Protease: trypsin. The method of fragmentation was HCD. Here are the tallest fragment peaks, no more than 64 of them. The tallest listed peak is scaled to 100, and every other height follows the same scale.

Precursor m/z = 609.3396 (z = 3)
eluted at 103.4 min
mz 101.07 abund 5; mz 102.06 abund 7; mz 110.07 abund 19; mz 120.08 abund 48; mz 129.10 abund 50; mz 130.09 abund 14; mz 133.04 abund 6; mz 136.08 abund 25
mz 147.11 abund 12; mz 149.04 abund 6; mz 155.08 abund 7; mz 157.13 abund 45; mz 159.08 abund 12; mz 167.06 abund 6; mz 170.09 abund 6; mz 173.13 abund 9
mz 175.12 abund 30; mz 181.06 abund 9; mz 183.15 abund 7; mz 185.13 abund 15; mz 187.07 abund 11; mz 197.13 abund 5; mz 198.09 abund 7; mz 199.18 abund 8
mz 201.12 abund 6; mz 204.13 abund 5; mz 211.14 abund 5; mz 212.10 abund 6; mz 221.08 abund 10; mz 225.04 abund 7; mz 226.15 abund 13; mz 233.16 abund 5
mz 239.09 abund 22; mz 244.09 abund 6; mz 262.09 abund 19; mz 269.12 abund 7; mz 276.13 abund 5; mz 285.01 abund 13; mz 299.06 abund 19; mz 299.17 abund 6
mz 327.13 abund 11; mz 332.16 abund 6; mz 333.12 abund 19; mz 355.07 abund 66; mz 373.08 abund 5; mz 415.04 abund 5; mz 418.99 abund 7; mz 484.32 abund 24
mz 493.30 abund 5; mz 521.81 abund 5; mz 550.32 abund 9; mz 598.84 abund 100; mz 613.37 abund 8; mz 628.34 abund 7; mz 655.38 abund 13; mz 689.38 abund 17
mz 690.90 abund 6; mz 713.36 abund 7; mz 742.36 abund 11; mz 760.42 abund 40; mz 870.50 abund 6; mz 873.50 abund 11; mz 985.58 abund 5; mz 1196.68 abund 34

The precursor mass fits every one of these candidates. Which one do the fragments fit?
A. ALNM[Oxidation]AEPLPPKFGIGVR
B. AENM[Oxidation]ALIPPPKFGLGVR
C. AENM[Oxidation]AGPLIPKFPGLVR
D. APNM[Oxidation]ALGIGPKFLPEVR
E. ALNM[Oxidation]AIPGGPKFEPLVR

E - ALNM[Oxidation]AIPGGPKFEPLVR. b and y ion matches: 5 for A, 1 for B, 1 for C, 5 for D and 13 for E.

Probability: 0.99
Peak labels: 102.06 Imm-E; 120.08 Imm-F; 157.13 a2; 175.12 y1; 185.13 b2; 212.10 internal PGG; 299.17 b3; 332.16 internal M[Oxidation]AI; 333.12 internal NM[Oxidation]A; 484.32 y4; 493.30 y8^2+; 521.81 y9^2+; 550.32 y10^2+; 598.84 y11^2+; 613.37 y5; 655.38 y12^2+; 690.90 y13^2+; 985.58 y8; 1196.68 y11